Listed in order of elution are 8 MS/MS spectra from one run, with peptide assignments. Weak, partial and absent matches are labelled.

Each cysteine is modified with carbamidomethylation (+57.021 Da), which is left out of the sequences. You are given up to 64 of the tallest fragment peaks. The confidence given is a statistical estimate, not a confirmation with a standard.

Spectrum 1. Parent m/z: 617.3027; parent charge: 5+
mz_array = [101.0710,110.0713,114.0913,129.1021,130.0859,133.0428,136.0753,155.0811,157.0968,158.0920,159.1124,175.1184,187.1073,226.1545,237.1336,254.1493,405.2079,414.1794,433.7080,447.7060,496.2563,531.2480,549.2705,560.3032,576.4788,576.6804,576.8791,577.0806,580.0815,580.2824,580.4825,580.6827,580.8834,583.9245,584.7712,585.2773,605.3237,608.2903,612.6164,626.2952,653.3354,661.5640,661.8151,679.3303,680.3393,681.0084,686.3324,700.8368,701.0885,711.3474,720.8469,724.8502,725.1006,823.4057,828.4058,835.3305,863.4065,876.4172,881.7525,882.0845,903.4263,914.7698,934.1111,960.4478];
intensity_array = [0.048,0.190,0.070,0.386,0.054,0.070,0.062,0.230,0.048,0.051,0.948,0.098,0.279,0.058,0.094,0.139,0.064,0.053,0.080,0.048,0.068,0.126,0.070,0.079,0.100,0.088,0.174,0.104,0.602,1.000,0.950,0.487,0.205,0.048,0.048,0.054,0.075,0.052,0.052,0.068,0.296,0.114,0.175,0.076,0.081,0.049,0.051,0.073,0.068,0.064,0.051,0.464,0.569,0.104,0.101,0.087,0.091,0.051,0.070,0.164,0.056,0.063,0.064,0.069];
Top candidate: SVPGVCGASQTHQKPQN[Deamidated]GEKKEESLTER, probability 80%; alternatively SVPGVCGASQTHQKPQ[Deamidated]NGEKKEESLTER, probability 5%
Same sequence; the site is what is uncertain.
Annotation for the leading candidate:
immonium Q: 101.07
immonium H: 110.07
immonium C(cam): 133.04
y1-NH3: 158.09
a2: 159.11
y1: 175.12
b2: 187.11
internal-VPG: 254.15
y3: 405.21
internal-PGVC: 414.18
y8 2+: 496.26
y14 3+: 549.27
y9 2+: 560.30
y26 5+: 580.08
y26 5+ iso1: 580.28
y26 5+ iso2: 580.48
y26 5+ iso3: 580.68
y5: 605.32
y11 2+: 653.34
y17 3+: 680.34
y14 2+: 823.41
y22 3+: 828.41
y7: 863.41
y23 3+: 881.75
y23 3+ iso1: 882.08
y24 3+: 914.77

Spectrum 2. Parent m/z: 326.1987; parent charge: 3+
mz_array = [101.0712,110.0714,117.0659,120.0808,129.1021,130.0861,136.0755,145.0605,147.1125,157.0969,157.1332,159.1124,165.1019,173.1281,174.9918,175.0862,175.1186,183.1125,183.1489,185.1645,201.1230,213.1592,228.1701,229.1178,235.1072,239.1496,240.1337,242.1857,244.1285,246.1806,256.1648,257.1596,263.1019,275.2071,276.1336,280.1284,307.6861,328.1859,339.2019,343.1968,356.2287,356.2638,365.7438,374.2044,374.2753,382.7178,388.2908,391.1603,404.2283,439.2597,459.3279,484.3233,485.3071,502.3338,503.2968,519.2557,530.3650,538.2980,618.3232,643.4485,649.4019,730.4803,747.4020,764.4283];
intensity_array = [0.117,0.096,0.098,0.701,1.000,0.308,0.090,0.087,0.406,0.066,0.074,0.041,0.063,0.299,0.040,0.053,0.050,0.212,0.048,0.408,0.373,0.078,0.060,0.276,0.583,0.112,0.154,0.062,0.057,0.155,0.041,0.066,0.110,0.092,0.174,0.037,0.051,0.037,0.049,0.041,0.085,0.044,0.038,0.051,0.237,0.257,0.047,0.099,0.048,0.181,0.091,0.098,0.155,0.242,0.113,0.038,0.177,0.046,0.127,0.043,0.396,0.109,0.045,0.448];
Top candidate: VLDFQKVK, probability 99%
Annotation:
immonium Q: 101.07
immonium F: 120.08
y1-H2O: 129.10
y1-NH3: 130.09
y1: 147.11
a2: 185.16
internal-LD-CO: 201.12
b2: 213.16
y2-H2O: 228.17
internal-LD: 229.12
internal-DF-CO: 235.11
y2: 246.18
internal-QK: 257.16
internal-DF: 263.10
internal-FQ: 276.13
b3: 328.19
internal-QKV: 356.23
y3-H2O: 356.26
y6-NH3 2+: 374.20
y3: 374.28
y6 2+: 382.72
internal-DFQ: 391.16
internal-FQK: 404.23
y7 2+: 439.26
y4-H2O: 484.32
y4-NH3: 485.31
y4: 502.33
internal-FQKV: 503.30
internal-DFQK: 519.26
y5: 649.40
y6-NH3: 747.40
y6: 764.43

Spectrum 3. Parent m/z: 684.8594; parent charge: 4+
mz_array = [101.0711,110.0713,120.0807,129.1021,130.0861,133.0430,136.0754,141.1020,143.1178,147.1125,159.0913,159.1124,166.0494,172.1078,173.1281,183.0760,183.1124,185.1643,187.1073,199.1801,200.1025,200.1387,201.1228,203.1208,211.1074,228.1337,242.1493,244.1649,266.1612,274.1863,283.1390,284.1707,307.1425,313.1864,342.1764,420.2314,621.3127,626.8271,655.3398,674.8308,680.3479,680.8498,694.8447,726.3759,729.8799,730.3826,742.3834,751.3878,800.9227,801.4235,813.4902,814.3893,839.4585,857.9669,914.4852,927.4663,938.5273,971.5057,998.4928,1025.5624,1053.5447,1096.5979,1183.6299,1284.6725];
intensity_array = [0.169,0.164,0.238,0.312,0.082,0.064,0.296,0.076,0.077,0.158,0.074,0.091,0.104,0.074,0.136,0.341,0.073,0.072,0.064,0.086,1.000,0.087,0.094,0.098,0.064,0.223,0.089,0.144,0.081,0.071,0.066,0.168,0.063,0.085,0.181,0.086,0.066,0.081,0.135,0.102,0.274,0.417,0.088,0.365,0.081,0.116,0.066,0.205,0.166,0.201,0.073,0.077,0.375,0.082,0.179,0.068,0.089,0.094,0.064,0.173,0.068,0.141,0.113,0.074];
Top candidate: AQIQQFHSQIAAQTSASVLAEELHK picked at isotope +1, probability 90%
Annotation:
immonium Q: 101.07
immonium H: 110.07
immonium F: 120.08
y1-H2O: 129.10
y1-NH3: 130.09
y1: 147.11
internal-SV-CO: 159.11
a2: 172.11
b2-NH3: 183.08
internal-SV: 187.11
b2: 200.10
internal-QI: 242.15
y2-H2O: 266.16
y2: 284.17
b3: 313.19
y7 2+: 420.23
b11 2+: 626.83
y5: 655.34
p-NH3 4+: 680.35
y6: 726.38
y14 2+: 742.38
y7: 839.46
y8: 938.53
y9: 1025.56
y10: 1096.60
y11: 1183.63
y12: 1284.67

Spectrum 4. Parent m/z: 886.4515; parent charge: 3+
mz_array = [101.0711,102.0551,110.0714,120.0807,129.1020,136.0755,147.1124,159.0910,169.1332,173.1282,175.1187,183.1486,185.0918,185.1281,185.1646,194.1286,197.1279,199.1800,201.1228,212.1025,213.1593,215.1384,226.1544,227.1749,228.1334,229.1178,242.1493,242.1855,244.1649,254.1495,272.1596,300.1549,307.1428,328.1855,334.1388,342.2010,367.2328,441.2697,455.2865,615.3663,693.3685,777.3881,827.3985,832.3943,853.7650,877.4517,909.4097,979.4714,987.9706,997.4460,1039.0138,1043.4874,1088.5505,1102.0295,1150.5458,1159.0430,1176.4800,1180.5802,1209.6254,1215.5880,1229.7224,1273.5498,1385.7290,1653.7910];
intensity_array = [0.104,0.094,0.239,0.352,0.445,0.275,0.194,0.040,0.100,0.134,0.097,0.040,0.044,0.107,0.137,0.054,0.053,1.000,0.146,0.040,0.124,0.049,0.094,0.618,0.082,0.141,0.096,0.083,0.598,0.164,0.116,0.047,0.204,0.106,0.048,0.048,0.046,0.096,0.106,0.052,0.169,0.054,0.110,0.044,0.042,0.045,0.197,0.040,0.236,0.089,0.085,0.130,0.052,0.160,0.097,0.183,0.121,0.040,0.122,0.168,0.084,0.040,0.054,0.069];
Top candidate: LILDVQPSHPGLLNYSPYENVCK picked at isotope +1, probability 90%
Annotation:
immonium Q: 101.07
immonium E: 102.06
immonium H: 110.07
y1-H2O: 129.10
immonium Y: 136.08
y1: 147.11
internal-PS: 185.09
a2: 199.18
internal-LD-CO: 201.12
b2: 227.17
internal-VQ: 228.13
internal-LD: 229.12
y2: 307.14
internal-LDV: 328.19
internal-ILD: 342.20
internal-ILDV: 441.27
b4: 455.29
y14 2+: 827.40
y7: 909.41
y17 2+: 987.97
y18-NH3 2+: 1043.49
y20 2+: 1159.04
y21 2+: 1215.59
y10: 1273.55
y14: 1653.79

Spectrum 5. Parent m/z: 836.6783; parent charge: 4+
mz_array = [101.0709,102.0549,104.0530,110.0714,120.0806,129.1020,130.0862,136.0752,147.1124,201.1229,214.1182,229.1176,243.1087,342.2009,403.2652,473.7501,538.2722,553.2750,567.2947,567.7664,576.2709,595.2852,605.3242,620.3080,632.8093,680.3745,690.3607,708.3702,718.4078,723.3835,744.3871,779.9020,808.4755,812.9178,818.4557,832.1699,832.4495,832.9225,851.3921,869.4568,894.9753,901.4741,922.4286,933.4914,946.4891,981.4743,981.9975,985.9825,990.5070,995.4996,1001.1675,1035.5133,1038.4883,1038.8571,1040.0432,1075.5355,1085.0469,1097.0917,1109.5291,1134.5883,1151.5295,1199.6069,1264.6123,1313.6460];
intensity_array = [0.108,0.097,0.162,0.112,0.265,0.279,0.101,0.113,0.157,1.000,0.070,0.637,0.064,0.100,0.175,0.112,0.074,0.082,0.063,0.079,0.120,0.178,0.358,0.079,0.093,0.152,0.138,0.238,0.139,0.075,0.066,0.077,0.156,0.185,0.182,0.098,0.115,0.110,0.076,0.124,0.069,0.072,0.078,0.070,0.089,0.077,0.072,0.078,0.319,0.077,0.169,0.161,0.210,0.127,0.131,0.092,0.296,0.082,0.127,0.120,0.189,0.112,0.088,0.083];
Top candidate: DLIDEGHAATQLVNQLHDVVVENNLSDKQK picked at isotope +1, probability 90%
Annotation:
immonium Q: 101.07
immonium E: 102.05
immonium H: 110.07
y1-H2O: 129.10
y1-NH3: 130.09
y1: 147.11
a2: 201.12
internal-VN: 214.12
b2: 229.12
internal-NQ: 243.11
b3: 342.20
y3: 403.27
y8 2+: 473.75
y9 2+: 538.27
b11 2+: 576.27
y5: 605.32
b12 2+: 632.81
y6: 718.41
y13 2+: 744.39
y14 2+: 812.92
p-NH3 4+: 832.17
y7: 832.45
b8: 851.39
y15 2+: 869.46
b9: 922.43
y16 2+: 933.49
y8: 946.49
y17-NH3 2+: 982.00
b18 2+: 985.98
y17 2+: 990.51
y27 3+: 1001.17
b19 2+: 1035.51
y28 3+: 1038.86
y18 2+: 1040.04
y9: 1075.54
b20 2+: 1085.05
b21 2+: 1134.59
b11: 1151.53
b12: 1264.61

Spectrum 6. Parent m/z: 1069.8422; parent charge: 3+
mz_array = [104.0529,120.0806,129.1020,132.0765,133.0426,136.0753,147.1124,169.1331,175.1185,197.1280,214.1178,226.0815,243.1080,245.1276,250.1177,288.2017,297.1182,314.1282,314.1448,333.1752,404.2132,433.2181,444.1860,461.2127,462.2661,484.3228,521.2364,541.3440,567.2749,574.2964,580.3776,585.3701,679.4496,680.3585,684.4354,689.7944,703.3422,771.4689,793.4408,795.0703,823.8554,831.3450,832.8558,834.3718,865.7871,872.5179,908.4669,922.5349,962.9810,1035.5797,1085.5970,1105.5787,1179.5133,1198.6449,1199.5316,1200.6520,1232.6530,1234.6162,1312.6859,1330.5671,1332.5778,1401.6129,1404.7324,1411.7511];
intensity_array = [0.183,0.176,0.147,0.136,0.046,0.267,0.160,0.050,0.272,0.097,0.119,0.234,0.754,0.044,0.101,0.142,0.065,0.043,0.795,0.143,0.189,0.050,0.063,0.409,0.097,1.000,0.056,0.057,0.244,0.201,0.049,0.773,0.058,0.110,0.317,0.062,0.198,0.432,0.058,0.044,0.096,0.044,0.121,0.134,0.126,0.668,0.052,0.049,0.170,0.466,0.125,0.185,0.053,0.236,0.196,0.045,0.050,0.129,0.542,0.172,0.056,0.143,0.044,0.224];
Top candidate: NQAFIEMNTEEAANTMVNYYTSVTPVLR picked at isotope +1, probability 90%
Annotation:
immonium M: 104.05
immonium F: 120.08
immonium Y: 136.08
internal-PV-CO: 169.13
y1: 175.12
internal-PV: 197.13
internal-VN: 214.12
b2-NH3: 226.08
b2: 243.11
y2: 288.20
b3-NH3: 297.12
b3: 314.14
a4: 433.22
b4-NH3: 444.19
b4: 461.21
y4: 484.32
b5: 574.30
y5: 585.37
y6: 684.44
b6: 703.34
y7: 771.47
b7: 834.37
y8: 872.52
y9: 1035.58
y10: 1198.64
y11: 1312.69
y12: 1411.75

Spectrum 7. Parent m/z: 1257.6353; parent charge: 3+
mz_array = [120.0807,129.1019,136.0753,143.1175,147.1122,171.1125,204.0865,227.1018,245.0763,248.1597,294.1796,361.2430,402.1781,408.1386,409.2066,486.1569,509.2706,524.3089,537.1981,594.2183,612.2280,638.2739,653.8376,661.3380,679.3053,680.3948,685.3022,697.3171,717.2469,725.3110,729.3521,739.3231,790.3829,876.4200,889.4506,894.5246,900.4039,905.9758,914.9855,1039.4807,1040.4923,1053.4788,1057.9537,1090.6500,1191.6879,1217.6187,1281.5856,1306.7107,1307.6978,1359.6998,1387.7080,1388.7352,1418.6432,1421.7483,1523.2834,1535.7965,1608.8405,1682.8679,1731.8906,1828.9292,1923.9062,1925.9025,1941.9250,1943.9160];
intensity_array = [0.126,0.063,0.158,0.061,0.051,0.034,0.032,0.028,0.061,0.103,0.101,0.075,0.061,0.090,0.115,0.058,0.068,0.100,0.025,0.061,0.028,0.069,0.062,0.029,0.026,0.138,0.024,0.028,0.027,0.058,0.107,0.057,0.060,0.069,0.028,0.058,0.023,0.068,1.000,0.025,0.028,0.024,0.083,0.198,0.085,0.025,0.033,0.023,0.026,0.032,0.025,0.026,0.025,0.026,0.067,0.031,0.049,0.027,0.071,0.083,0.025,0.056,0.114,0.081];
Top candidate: EDYFGITNLVEHPAQLNPPVDNDTPVTLGVYLTK picked at isotope +1, probability 85%; alternatively none of these, probability 15%
Annotation:
immonium F: 120.08
y1-H2O: 129.10
immonium Y: 136.08
internal-GI-CO: 143.12
y1: 147.11
internal-GI: 171.11
b2: 245.08
y2: 248.16
internal-PPV: 294.18
y3: 361.24
b3: 408.14
internal-PPVD: 409.21
y4: 524.31
b4-H2O: 537.20
b5-H2O: 594.22
b5: 612.23
internal-PPVDND: 638.27
y6: 680.39
a6: 697.32
b6: 725.31
y8: 894.52
y17-H2O 2+: 905.98
y17 2+: 914.99
b9: 1053.48
y10: 1090.65
y11: 1191.69
b11: 1281.59
y12: 1306.71
b12: 1418.64
y28 2+: 1523.28
y14: 1535.80
y16: 1731.89
b17-H2O: 1923.91
b17: 1941.93

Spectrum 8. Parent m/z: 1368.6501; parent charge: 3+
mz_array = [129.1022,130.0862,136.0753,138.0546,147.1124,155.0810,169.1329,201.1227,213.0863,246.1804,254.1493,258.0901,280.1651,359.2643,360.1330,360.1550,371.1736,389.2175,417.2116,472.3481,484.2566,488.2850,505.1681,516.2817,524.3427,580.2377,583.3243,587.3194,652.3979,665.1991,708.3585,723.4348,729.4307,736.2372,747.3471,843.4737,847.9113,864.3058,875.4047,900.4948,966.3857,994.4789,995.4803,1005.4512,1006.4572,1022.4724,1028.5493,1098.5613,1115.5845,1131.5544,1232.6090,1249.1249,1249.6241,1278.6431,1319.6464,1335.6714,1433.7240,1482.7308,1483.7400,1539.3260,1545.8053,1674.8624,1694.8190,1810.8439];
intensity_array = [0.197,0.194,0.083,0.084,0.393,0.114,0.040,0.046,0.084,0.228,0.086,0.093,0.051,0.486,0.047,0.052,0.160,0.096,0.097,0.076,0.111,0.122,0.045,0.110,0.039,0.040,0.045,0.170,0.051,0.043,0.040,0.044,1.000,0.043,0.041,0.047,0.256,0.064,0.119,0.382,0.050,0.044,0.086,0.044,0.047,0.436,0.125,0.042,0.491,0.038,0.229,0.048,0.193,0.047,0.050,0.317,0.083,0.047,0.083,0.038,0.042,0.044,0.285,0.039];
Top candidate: GPVYVACQFPISLLQACSGMNDPDFGYSQGNPCILVK picked at isotope +1, probability 85%; alternatively none of these, probability 15%
Annotation:
y1-H2O: 129.10
y1-NH3: 130.09
immonium Y: 136.08
y1: 147.11
b2: 155.08
internal-IS: 201.12
internal-DP: 213.09
y2: 246.18
b3: 254.15
internal-PC: 258.09
y3: 359.26
internal-ACQ: 360.13
internal-PDF: 360.16
internal-PCI: 371.17
a4: 389.22
b4: 417.21
y4: 472.35
internal-PCIL: 484.26
a5: 488.29
b5: 516.28
internal-PISLL: 524.34
internal-PDFGY: 580.24
internal-PCILV: 583.32
b6: 587.32
internal-PISLLQ: 652.40
y6: 729.43
b7: 747.35
y7: 843.47
y15 2+: 847.91
b8: 875.40
y8: 900.49
a9: 994.48
a9 iso1: 995.48
b9-NH3: 1005.45
b9-NH3 iso1: 1006.46
b9: 1022.47
y9: 1028.55
y10-NH3: 1098.56
y10: 1115.58
b11: 1232.61
y11: 1278.64
b12: 1319.65
y12: 1335.67
y13: 1482.73
y13 iso1: 1483.74
b14: 1545.81
y15: 1694.82

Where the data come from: Sample origin: Homo sapiens. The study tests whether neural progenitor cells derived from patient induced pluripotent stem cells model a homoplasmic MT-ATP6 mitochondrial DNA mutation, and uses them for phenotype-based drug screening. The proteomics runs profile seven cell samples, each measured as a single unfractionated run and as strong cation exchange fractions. The sample: method: strong cation exchange fractionation; extract: strong cation exchange peptide fraction; fraction: SCX fraction X. Digestion was done with trypsin. Fragmentation mode: HCD.